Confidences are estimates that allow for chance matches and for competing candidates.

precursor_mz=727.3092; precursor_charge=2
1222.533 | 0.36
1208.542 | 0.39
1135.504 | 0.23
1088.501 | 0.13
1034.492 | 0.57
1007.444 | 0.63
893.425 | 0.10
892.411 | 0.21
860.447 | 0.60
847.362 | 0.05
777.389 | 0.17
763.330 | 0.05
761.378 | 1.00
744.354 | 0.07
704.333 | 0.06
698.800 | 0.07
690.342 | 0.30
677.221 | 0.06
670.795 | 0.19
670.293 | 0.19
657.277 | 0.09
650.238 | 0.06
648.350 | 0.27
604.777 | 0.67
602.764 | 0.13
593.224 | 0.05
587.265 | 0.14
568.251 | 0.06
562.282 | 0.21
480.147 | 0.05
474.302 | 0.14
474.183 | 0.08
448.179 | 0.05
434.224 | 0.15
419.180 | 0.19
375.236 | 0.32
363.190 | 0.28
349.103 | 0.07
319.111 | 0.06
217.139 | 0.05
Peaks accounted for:
* 375.236 = y3+
* 474.302 = y4+
* 648.350 = y5+
* 777.389 = y6+
* 892.411 = y7+
* 1007.444 = y8+
* 1135.504 = y9+
* 568.251 = y9++
* 1222.533 = y10+
* 698.800 = y11++
* 319.111 = b3+
* 677.221 = b6+
* 602.764 = y10-H2O++
Peptide call: GC(pam)SQDDEC(pam)VSLR
How sure: 99%
Modifications: propionamide on C2 and propionamide on C8; Elemental formula: C55H92N18O24S2; Cleavages seen: 9 of 11; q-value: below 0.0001; Source protein: Disks large-associated protein 1 (DLGAP1, O14490); Species: Homo sapiens; Order not shown by the fragments: S10-R12

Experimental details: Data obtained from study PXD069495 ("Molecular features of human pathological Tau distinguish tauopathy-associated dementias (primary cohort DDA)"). The sample was taken from Homo sapiens. Sample details: material: cerebral cortex; clinical group: chronic traumatic encephalopathy; extract: sarkosyl-insoluble fraction. Protease: trypsin. Spectra from timsTOF Pro.